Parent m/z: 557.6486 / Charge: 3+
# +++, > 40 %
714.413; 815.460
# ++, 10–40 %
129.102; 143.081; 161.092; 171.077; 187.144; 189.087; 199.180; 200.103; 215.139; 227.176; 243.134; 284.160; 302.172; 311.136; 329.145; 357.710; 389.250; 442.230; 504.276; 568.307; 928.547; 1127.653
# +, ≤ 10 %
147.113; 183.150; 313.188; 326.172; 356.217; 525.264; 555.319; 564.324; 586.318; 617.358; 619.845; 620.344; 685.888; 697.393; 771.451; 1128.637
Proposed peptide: STIIEAQITPIDNKK
Estimated probability: 99%
Alternative assignments: none
Mods: none; Elemental formula: C73H127N19O25; Precursor mass error: -0.6 ppm; Explained intensity: 89%; Protein match: Biotin carboxylase (lpg1829, Q5ZUG9); Position in protein: 522-536; Measured neutral mass: 1669.924 Da
Assignments:
| m/z | ion |
|---|---|
| 129.102 | y1-H2O |
| 147.113 | y1 |
| 161.092 | a2 |
| 171.077 | b2-H2O |
| 187.144 | internal-TI-CO |
| 189.087 | b2 |
| 199.180 | internal-II-CO |
| 200.103 | internal-AQ |
| 215.139 | internal-TI |
| 227.176 | internal-II |
| 243.134 | internal-IE |
| 284.160 | b3-H2O |
| 302.172 | b3 |
| 311.136 | internal-EAQ-H2O |
| 313.188 | internal-AQI |
| 326.172 | internal-PID |
| 329.145 | internal-EAQ |
| 356.217 | internal-IIE |
| 357.710 | y6++ |
| 389.250 | y3 |
| 442.230 | internal-IEAQ |
| 504.276 | y4 |
| 555.319 | y10-H2O++ |
| 564.324 | y10++ |
| 568.307 | internal-PIDNK |
| 617.358 | y5 |
| 619.845 | y11-H2O++ |
| 620.344 | y11-H2O++ iso1 |
| 697.393 | y6-NH3 |
| 714.413 | y6 |
| 815.460 | y7 |
| 928.547 | y8 |

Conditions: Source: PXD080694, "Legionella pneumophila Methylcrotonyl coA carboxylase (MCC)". Species listed for the study: Legionella pneumophila subsp. pneumophila and Legionella pneumophila subsp. pneumophila str. Philadelphia 1. Recorded for this sample: strain: Philadelphia 1 (ATCC 33152); extract: StrepXT affinity purification, SDS-PAGE gel band. Proteins were digested with trypsin. The spectra were recorded on Orbitrap Exploris 240.